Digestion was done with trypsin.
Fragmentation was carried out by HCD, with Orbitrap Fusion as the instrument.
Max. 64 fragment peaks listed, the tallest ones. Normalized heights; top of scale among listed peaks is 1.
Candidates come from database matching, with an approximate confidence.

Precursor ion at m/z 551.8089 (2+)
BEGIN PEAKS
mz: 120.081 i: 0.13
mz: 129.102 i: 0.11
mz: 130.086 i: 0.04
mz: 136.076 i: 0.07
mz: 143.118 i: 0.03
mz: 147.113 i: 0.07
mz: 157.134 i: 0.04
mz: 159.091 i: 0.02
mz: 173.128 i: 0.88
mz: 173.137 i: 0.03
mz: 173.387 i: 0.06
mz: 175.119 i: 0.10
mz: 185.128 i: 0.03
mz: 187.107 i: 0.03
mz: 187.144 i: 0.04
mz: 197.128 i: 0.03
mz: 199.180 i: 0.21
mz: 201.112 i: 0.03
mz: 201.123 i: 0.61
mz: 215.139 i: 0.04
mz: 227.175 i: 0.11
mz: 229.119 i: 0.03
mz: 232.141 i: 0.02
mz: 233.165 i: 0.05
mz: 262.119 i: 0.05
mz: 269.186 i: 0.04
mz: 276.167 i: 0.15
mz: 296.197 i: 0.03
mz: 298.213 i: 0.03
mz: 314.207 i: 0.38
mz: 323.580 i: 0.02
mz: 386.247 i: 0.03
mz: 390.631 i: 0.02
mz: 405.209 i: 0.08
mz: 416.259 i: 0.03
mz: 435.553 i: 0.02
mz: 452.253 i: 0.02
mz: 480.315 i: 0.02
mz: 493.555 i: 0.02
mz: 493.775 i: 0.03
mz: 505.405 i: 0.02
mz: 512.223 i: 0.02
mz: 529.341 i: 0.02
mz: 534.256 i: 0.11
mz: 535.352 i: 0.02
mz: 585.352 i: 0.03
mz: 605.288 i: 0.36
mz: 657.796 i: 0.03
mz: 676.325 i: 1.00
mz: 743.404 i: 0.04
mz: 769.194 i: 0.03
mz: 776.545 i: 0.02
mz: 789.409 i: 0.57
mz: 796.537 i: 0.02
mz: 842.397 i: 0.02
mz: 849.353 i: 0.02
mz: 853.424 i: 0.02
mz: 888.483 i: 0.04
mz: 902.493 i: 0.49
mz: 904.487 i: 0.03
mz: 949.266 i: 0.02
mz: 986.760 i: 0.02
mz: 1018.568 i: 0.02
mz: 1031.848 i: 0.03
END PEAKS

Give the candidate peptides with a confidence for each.
1. SILLAAEETR | 0.99

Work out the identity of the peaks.
mz,ion
157.134,int LA-CO
173.128,a2
175.119,y1
185.128,int LA
199.180,int IL-CO
201.123,b2
227.175,int IL
276.167,y2
296.197,b3-H2O
298.213,int LLA
314.207,b3
405.209,y3
480.315,b5-H2O
534.256,y4
605.288,y5
676.325,y6
789.409,y7
902.493,y8

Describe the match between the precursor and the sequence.
Theoretical m/z 551.8088; mass error +0.2 ppm.